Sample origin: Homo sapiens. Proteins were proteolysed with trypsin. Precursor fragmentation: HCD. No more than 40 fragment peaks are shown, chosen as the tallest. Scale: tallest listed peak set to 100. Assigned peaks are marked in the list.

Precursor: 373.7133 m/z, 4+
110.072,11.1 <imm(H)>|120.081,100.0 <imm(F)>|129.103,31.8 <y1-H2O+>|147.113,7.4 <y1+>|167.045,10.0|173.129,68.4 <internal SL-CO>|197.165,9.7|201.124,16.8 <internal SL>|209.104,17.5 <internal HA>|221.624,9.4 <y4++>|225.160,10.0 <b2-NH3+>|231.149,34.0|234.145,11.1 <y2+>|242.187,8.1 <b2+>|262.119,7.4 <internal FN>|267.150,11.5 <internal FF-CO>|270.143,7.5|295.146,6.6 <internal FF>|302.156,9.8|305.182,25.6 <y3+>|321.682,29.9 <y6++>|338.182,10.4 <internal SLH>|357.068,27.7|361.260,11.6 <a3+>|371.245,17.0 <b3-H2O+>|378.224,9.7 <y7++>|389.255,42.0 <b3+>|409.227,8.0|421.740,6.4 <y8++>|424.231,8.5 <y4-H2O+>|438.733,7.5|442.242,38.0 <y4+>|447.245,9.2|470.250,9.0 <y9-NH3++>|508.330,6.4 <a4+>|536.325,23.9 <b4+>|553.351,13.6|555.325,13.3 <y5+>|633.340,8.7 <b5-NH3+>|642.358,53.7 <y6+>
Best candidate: KIFFNSLSLHASK
Match confidence: confident, 99%
Mods: none | Elemental formula: C70H110N18O18 | Error: -0.3 ppm | Bonds covered: 11 of 12 | From protein: Conserved oligomeric Golgi complex subunit 6 (COG6, Q9Y2V7) | Location: 412-424 | Organism: Homo sapiens | Measured neutral mass: 1490.824 Da | Order taken from the database: K1-I2